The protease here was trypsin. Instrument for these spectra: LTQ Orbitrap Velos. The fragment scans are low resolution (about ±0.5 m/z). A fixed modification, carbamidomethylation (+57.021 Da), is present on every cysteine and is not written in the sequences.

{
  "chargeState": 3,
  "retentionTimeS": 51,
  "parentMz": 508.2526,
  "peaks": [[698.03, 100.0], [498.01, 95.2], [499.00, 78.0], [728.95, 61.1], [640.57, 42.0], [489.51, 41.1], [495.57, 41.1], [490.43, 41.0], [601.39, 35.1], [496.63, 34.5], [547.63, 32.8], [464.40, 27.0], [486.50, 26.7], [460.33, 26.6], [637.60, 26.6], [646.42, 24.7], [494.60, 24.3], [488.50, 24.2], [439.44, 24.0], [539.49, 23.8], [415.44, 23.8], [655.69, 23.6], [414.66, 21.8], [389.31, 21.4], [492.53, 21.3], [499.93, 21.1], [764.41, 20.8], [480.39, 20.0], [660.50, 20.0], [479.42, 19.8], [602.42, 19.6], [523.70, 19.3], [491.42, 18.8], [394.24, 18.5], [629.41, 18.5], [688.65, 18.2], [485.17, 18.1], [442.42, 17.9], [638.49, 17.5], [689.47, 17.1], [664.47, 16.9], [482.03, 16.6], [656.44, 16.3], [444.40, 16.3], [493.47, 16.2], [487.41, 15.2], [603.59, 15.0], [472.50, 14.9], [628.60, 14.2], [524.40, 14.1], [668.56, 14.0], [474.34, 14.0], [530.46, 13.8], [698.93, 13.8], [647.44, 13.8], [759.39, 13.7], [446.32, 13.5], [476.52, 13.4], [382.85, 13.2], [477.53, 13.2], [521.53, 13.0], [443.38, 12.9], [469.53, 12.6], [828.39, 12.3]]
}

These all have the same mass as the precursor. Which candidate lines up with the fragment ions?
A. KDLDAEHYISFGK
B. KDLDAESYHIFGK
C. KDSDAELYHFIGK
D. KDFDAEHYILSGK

Answer: C, KDSDAELYHFIGK. Matching the b and y ions to the spectrum gives 7 for A, 12 for B, 15 for C and 4 for D.

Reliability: high, 99%
Assigned peaks: 382.85 [y6²⁺]; 439.44 [y7²⁺]; 446.32 [b4 or y4-H2O]; 464.40 [y4]; 530.46 [b9²⁺ or y9-H2O²⁺]; 539.49 [y9²⁺]; 601.39 [y5]; 640.57 [y11²⁺]; 646.42 [b6]; 647.44 [b6 isotope]; 660.50 [b11²⁺]; 698.03 [y12²⁺]; 759.39 [b7]; 764.41 [y6]